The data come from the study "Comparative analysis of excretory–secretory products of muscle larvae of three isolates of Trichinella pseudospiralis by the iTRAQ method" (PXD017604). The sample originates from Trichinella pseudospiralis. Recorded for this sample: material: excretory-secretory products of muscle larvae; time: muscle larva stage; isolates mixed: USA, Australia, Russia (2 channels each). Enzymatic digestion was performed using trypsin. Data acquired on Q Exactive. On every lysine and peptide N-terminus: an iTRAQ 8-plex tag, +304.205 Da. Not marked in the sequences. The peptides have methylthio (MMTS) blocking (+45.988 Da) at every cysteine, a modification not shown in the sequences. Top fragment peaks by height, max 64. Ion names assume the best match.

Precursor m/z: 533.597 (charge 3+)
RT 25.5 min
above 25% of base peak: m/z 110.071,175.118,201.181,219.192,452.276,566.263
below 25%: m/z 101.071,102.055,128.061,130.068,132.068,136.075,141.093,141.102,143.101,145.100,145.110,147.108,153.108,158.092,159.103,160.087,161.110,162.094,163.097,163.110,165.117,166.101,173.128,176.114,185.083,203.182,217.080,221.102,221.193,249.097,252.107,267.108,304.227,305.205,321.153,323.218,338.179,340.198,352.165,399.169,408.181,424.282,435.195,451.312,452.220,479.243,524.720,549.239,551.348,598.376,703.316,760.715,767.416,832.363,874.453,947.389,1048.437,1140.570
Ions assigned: immonium E (102.06) | immonium H (110.07) | immonium Y (136.08) | y1-NH3 (158.09) | y1 (175.12) | int(TD) (217.08) | int(EH-H2O) (249.10) | int(HN) (252.11) | int(EH) (267.11) | y2-NH3 (321.15) | y2 (338.18) | y5++ (352.17) | a1 (424.28) | y3-NH3 (435.20) | y3 (452.22) | b1 (452.28) | y8++ (524.72) | y4-NH3 (549.24) | b2 (551.35) | y4 (566.26) | y5 (703.32) | b4 (767.42) | y6 (832.36) | y7 (947.39) | y8 (1048.44)
Best hit: FVTDEHNNYR (99%)
PTMs: only the fixed ones; Monoisotopic mass: 1597.7792 Da; Intensity explained: 50%; Bonds covered: 9 of 9; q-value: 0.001; Source protein: GLIPR1-like protein 1 (GLIPR1L1, A0A0V1ECP8); Residues: 191-200